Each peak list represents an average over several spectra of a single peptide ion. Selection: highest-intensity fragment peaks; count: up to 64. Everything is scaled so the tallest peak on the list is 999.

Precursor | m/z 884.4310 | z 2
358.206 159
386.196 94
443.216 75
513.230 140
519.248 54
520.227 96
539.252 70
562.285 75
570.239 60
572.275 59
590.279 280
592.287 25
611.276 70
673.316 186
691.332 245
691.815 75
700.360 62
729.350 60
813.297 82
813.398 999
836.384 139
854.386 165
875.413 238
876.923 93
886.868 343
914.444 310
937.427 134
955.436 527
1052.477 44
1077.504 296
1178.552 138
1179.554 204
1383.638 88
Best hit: SGGALGFTYTPPVTEDR
Estimated probability: 0.99
Formula: C78H118N20O27; Explained intensity: 80%; Order not shown by the fragments: S1-L5, P12-V13, T14-R17
Identified fragments: a5 at 358.206, b5 at 386.196, b6 at 443.216, internal FTYT at 513.230, y4 at 520.227, y9^2 at 539.252, a7 at 562.285, b7-H2O at 572.275, b7 at 590.279, b8-H2O at 673.316, b8 at 691.332, y12^2 at 691.815, y7 at 813.398, b9-H2O at 836.384, b9 at 854.386, precursor-H2O^2 at 875.413, y8 at 914.444, b10-H2O at 937.427, b10 at 955.436, b11 at 1052.477, y9 at 1077.504, y10 at 1178.552

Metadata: The biological source of the sample is Zea mays. Acquired with CID fragmentation.